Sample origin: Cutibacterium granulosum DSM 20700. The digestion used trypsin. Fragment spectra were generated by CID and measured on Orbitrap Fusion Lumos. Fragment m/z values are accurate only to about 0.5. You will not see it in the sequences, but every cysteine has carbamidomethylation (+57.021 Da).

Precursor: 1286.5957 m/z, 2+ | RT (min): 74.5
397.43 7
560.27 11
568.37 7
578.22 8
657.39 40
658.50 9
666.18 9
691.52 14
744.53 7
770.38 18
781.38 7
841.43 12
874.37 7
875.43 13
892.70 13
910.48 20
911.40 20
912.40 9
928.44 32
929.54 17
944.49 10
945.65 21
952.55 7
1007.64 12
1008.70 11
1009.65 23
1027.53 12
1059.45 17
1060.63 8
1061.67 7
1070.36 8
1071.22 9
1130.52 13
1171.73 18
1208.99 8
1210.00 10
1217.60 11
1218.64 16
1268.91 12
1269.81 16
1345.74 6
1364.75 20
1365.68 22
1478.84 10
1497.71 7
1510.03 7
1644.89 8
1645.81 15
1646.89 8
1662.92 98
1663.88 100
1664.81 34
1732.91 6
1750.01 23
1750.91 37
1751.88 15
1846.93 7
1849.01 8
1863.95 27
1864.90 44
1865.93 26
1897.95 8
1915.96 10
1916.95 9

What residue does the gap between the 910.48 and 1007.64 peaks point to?
Peak-to-peak difference 97.16; matches proline (P), residue mass 97.05.

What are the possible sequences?
TISMYINSPGGSFSAMSAIYDTMK - 99%

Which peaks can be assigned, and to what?
657.39 y5
770.38 y6
841.43 y7
928.44 y8
1059.45 y9
1130.52 y10
1217.60 y11
1364.75 y12
1662.92 y16
1750.01 y17
875.43 y17++
1863.95 y18
910.48 b8
1007.64 b9
1644.89 b16
1915.96 b19
911.40 y8-NH3
1645.81 y16-NH3
1732.91 y17-NH3
1846.93 y18-NH3
578.22 b5-H2O
691.52 b6-H2O
892.70 b8-H2O
1897.95 b19-H2O
568.37 a5
658.50 y5 isotope
912.40 y8-NH3 isotope
929.54 y8 isotope
1060.63 y9 isotope
1646.89 y16-NH3 isotope
1663.88 y16 isotope
1916.95 b19 isotope